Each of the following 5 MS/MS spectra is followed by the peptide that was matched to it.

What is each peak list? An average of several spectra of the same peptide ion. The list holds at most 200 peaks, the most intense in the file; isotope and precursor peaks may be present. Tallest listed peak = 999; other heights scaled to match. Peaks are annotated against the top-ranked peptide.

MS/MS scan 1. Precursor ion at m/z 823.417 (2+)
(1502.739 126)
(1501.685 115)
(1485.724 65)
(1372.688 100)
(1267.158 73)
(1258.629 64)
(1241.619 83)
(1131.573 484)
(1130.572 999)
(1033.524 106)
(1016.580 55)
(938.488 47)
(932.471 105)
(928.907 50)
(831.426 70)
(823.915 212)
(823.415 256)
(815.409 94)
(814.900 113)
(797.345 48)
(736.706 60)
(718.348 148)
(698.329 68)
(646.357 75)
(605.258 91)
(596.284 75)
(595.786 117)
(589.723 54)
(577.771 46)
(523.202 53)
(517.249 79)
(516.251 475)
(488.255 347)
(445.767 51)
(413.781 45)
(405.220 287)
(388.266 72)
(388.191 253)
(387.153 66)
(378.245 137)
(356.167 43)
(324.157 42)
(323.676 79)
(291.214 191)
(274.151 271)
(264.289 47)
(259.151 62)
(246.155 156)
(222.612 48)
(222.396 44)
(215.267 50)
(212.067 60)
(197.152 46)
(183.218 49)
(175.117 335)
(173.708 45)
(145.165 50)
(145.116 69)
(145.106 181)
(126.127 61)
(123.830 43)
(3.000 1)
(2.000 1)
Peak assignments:
- y1, 175.117
- y5, 605.258
- y6, 718.348
- y7, 831.426
- y8, 932.471
- y9, 1033.524
- y10, 1130.572
- y11, 1258.629
- y12, 1372.688
- b1, 274.151
- b2, 388.191
- b3, 516.251
- y3-NH3, 387.153
- y11-NH3, 1241.619
- a1, 246.155
- a3, 488.255
- precursor-NH3^2, 814.900
- precursor^2, 823.415
- tag ion, 145.106
- b3+i, 517.249
- precursor-NH3^2+i, 815.409
- precursor^2+i, 823.915
- y10+i, 1131.573
First choice: [+144.1021]-ENQPTTLLSNNDR
Confidence: very high
Not ruled out: none
Explained intensity: 65%; Cleavages seen: 9 of 12; Order taken from the database: S9-D12

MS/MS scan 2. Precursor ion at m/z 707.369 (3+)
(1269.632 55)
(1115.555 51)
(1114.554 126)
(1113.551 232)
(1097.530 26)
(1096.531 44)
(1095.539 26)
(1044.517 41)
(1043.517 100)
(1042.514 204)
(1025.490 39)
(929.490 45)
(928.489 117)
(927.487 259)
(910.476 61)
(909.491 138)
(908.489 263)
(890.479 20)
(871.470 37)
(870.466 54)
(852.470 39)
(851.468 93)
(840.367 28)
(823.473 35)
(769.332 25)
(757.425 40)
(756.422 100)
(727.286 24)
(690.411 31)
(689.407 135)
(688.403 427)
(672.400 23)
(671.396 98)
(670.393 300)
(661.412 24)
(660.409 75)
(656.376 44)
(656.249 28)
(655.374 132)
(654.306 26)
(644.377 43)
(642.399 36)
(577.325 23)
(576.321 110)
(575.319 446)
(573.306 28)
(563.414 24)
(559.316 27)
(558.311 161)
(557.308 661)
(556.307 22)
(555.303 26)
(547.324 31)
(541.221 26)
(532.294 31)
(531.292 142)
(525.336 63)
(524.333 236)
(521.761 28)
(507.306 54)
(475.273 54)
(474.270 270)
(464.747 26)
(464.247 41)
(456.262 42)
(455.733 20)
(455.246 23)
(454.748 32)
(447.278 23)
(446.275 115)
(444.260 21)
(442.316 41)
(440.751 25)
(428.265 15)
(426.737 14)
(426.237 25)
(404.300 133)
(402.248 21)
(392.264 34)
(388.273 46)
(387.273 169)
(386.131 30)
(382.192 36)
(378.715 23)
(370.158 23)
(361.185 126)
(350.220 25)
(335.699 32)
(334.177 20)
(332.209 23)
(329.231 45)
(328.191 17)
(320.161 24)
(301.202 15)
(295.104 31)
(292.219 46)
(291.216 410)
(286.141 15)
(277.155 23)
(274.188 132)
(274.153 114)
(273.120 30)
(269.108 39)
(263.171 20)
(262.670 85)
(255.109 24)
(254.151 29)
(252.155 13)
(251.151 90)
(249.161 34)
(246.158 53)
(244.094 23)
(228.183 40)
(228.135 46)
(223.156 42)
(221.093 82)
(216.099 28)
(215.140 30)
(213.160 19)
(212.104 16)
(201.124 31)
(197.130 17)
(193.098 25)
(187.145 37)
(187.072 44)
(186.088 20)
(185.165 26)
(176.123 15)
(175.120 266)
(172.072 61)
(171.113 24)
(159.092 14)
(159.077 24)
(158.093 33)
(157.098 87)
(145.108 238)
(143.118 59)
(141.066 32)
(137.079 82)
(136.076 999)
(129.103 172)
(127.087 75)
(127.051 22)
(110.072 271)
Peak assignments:
- y1, 175.120
- y2, 274.188
- y3, 387.273
- y4, 524.333
- y4^2, 262.670
- y5, 655.374
- y5^2, 328.191
- y6, 756.422
- y6^2, 378.715
- y7, 870.466
- y8, 927.487
- y8^2, 464.247
- y9, 1042.514
- y9^2, 521.761
- y10, 1113.551
- y12, 1269.632
- b1, 274.153
- b2, 361.185
- b3, 474.270
- b4, 575.319
- b5, 688.403
- b6, 851.468
- b7, 908.489
- y1-NH3, 158.093
- y4-NH3, 507.306
- y8-NH3^2, 455.733
- y9-NH3, 1025.490
- y10-H2O, 1095.539
- y10-NH3, 1096.531
- b3-H2O, 456.262
- b4-H2O, 557.308
- b5-H2O, 670.393
- b7-H2O, 890.479
- a1, 246.158
- a3, 446.275
- a4, 547.324
- a5, 660.409
- a6, 823.473
- int(GV-CO), 129.103
- int(VA-CO), 143.118
- int(GV), 157.098
- int(AD-CO), 159.077
- int(VA), 171.113
- int(GN), 172.072
- int(LV-CO), 185.165
- int(AD), 187.072
- int(LT-CO), 187.145
- int(YG-CO), 193.098
- int(LT-H2O), 197.130
- int(SL), 201.124
- int(LV), 213.160
- int(LT), 215.140
- int(NT), 216.099
- int(YG), 221.093
- int(HL-CO), 223.156
- int(GVA), 228.135
- int(ADG), 244.094
- int(LY-CO), 249.161
- int(HL), 251.151
- int(GNT-H2O), 255.109
- int(MH), 269.108
- int(GNT), 273.120
- int(LY), 277.155
- int(VAD), 286.141
- int(YGV), 320.161
- int(LYG), 334.177
- int(HLV), 350.220
- int(TMH), 370.158
- int(MHL), 382.192
- imm H, 110.072
- imm Y, 136.076
- tag ion, 145.108
- imm Y+i, 137.079
- y1+i, 176.123
- int(HL)+i, 252.155
- y4^2+i, 263.171
- y3+i, 388.273
- a3+i, 447.278
- y8^2+i, 464.747
- b3+i, 475.273
- y4+i, 525.336
- b4-H2O+i, 558.311
- b4-H2O+2i, 559.316
- b4+i, 576.321
- b4+2i, 577.325
- y5+i, 656.376
- a5+i, 661.412
- b5-H2O+i, 671.396
- b5-H2O+2i, 672.400
- b5+i, 689.407
- b5+2i, 690.411
- y6+i, 757.425
- b6+i, 852.470
- y7+i, 871.470
- b7+i, 909.491
- y8+i, 928.489
- y8+2i, 929.490
- y9+i, 1043.517
- y9+2i, 1044.517
- y10-NH3+i, 1097.530
- y10+i, 1114.554
- y10+2i, 1115.555
First choice: [+144.1021]-ESLTLYGVADGNTMHLVR
Confidence: very high
Not ruled out: none
Explained intensity: 84%; Cleavages seen: 17 of 17; Order taken from the database: none

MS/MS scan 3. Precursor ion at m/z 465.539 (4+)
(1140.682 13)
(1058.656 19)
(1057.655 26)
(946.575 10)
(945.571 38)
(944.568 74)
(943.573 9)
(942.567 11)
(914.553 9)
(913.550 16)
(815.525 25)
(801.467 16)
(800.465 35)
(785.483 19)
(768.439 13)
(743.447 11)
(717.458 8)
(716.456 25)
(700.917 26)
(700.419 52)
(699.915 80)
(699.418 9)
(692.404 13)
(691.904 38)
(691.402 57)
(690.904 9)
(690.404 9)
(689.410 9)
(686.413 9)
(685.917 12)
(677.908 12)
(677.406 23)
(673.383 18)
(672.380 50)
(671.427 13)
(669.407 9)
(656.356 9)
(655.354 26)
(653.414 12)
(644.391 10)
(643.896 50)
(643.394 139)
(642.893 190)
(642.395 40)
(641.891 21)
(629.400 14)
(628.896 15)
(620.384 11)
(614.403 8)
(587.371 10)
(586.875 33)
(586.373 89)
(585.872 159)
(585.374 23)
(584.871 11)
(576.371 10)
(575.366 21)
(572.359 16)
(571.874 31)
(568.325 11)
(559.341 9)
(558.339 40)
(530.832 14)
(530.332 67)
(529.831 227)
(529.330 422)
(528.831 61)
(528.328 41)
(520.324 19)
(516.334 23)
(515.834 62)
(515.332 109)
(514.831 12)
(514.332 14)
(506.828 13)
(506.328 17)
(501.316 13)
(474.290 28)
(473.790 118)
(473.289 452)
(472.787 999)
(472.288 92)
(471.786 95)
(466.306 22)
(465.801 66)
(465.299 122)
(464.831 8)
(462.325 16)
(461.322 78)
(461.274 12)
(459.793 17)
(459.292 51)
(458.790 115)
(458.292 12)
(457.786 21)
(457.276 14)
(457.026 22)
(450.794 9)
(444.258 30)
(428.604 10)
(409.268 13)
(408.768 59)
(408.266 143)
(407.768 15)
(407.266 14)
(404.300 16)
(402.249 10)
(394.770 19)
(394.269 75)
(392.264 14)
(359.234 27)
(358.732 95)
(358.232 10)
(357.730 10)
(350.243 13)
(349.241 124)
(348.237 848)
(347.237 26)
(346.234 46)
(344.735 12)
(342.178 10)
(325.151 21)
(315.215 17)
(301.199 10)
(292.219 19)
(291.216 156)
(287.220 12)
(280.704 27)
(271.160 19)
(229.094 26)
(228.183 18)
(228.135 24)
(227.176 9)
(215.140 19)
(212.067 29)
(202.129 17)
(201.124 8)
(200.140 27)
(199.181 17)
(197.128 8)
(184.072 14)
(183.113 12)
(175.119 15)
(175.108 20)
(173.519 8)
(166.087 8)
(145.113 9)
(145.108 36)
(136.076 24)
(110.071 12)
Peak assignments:
- y1, 291.216
- y2, 348.237
- y3, 461.322
- y4, 575.366
- y5, 689.410
- b1, 202.129
- b2, 315.215
- b3, 444.258
- b4, 716.456
- b4^2, 358.732
- b5, 815.525
- b5^2, 408.266
- b6, 944.568
- b6^2, 472.787
- b7, 1057.655
- b7^2, 529.330
- b8^2, 585.872
- b9^2, 642.893
- b10^2, 699.915
- y4-NH3, 558.339
- y5-NH3, 672.380
- b7-H2O^2, 520.324
- b10-NH3^2, 691.402
- a2, 287.220
- precursor^3, 620.384
- int(IL-CO), 199.181
- int(LN-CO), 200.140
- int(IL), 227.176
- int(LN), 228.135
- int(NN), 229.094
- int(LNN), 342.178
- int(EK[+144.1021]), 402.249
- int(EK[+144.1021]V), 501.316
- int(IEK[+144.1021]), 515.332
- int(IEK[+144.1021]V), 614.403
- tag ion, 145.108
- y1+i, 292.219
- y2+i, 349.241
- y2+2i, 350.243
- b4^2+i, 359.234
- b5^2+i, 408.768
- b5^2+2i, 409.268
- y3+i, 462.325
- b6^2+i, 473.289
- b6^2+2i, 473.790
- b6^2+3i, 474.290
- int(IEK[+144.1021])+i, 516.334
- b7^2+i, 529.831
- b7^2+2i, 530.332
- b7^2+3i, 530.832
- y4-NH3+i, 559.341
- y4+i, 576.371
- b8^2+i, 586.373
- b8^2+2i, 586.875
- b8^2+3i, 587.371
- b9^2+i, 643.394
- b9^2+2i, 643.896
- b9^2+3i, 644.391
- y5-NH3+i, 673.383
- b10-NH3^2+i, 691.904
- b10-NH3^2+2i, 692.404
- b10^2+i, 700.419
- b10^2+2i, 700.917
- b4+i, 717.458
- b6+i, 945.571
- b6+2i, 946.575
- b7+i, 1058.656
First choice: [+144.1021]-GIEK[+144.1021]VEILNNLGK[+144.1021]
Confidence: very high
Not ruled out: none
Explained intensity: 75%; Cleavages seen: 12 of 12; Order taken from the database: none

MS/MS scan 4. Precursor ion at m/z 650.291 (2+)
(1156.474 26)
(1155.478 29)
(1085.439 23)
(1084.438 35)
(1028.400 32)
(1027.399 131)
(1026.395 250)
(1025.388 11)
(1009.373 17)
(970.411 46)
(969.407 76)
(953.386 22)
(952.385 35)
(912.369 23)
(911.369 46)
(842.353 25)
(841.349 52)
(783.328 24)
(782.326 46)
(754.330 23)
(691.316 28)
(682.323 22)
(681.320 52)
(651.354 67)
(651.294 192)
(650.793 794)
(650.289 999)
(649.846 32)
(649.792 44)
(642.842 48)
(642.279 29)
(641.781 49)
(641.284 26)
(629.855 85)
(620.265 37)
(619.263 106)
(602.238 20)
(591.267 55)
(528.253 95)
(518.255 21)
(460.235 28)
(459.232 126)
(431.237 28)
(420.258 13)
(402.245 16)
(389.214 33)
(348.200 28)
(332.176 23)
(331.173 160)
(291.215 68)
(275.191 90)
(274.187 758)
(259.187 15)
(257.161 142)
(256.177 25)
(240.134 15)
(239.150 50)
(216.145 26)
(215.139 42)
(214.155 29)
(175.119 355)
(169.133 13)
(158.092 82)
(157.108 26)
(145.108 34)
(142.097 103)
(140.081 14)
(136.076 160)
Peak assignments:
- y1, 175.119
- y2, 274.187
- y3, 389.214
- y4, 518.255
- y5, 681.320
- y6, 841.349
- y7, 969.407
- y8, 1084.438
- b1, 216.145
- b2, 331.173
- b3, 459.232
- b4, 619.263
- b5, 782.326
- b6, 911.369
- b7, 1026.395
- y1-H2O, 157.108
- y1-NH3, 158.092
- y2-H2O, 256.177
- y2-NH3, 257.161
- y7-NH3, 952.385
- b4-NH3, 602.238
- b7-NH3, 1009.373
- a3, 431.237
- a4, 591.267
- a5, 754.330
- precursor-H2O^2, 641.284
- precursor-NH3^2, 641.781
- precursor^2, 650.289
- imm Y, 136.076
- tag ion, 145.108
- y2+i, 275.191
- b2+i, 332.176
- b3+i, 460.235
- b4+i, 620.265
- precursor-NH3^2+i, 642.279
- precursor^2+i, 650.793
- precursor^2+2i, 651.294
- y5+i, 682.323
- b5+i, 783.328
- y6+i, 842.353
- b6+i, 912.369
- y7-NH3+i, 953.386
- y7+i, 970.411
- b7+i, 1027.399
- b7+2i, 1028.400
- y8+i, 1085.439
First choice: [+144.1021]-ADQC[+57.0215]YEDVR
Confidence: very high
Not ruled out: none
Explained intensity: 86%; Cleavages seen: 8 of 8; Order taken from the database: none

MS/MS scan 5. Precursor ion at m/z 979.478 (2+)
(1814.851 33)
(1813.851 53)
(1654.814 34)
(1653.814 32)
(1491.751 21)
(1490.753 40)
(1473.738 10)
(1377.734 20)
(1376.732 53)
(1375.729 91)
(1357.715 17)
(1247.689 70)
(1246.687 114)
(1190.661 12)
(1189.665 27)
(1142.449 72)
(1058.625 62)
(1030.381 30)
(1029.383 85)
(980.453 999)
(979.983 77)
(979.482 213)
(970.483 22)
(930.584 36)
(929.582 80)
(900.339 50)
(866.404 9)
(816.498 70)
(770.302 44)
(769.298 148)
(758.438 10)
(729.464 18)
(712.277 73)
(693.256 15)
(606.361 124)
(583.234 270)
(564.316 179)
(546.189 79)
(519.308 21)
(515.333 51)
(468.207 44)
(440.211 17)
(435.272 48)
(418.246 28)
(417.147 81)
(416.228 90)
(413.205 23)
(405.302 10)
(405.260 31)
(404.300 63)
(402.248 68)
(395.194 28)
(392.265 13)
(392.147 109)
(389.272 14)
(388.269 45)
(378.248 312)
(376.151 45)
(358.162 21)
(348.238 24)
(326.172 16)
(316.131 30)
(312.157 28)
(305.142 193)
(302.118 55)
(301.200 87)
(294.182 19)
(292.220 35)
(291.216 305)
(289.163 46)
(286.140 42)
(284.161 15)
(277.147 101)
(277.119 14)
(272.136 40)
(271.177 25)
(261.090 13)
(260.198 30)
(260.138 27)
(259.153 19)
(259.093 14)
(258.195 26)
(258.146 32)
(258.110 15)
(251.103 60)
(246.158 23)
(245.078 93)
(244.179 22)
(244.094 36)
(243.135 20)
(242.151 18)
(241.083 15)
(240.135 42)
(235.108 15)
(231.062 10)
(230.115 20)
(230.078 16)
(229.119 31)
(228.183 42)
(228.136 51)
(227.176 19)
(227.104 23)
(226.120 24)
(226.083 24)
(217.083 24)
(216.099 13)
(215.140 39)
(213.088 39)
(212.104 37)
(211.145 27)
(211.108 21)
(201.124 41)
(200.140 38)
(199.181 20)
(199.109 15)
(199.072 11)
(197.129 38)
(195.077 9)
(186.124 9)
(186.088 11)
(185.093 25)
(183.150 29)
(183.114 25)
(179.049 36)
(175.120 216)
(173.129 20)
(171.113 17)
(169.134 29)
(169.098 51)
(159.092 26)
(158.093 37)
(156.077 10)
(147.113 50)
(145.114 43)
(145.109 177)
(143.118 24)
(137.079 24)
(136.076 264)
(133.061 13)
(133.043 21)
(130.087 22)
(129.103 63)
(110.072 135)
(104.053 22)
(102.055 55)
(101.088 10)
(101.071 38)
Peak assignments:
- y1, 175.120
- y2, 289.163
- y3, 402.248
- y4, 515.333
- y6, 729.464
- y7, 816.498
- y8, 929.582
- y9, 1058.625
- y10, 1189.665
- y11, 1246.687
- y12, 1375.729
- y13, 1490.753
- y14, 1653.814
- b1, 305.142
- b2, 468.207
- b3, 583.234
- b4, 712.277
- b5, 769.298
- b6, 900.339
- b7, 1029.383
- y1-NH3, 158.093
- y2-NH3, 272.136
- y12-H2O, 1357.715
- y13-NH3, 1473.738
- a1, 277.147
- a2, 440.211
- precursor-H2O^2, 970.483
- precursor^2, 979.482
- imm E, 102.055
- imm M, 104.053
- imm C(cam), 133.043
- imm Y, 136.076
- tag ion, 145.109
- imm Y+i, 137.079
- b5+i, 770.302
- y8+i, 930.584
- precursor^2+i, 979.983
- b7+i, 1030.381
- y10+i, 1190.661
- y11+i, 1247.689
- y12+i, 1376.732
- y12+2i, 1377.734
- y13+i, 1491.751
- y14+i, 1654.814
First choice: [+144.1021]-C[+57.0215]YDEGMELSTIIINR
Confidence: very high
Not ruled out: none
Explained intensity: 39%; Cleavages seen: 13 of 14; Order taken from the database: T10-I11

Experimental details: Species of origin: Plasmodium falciparum. The fragmentation method was HCD.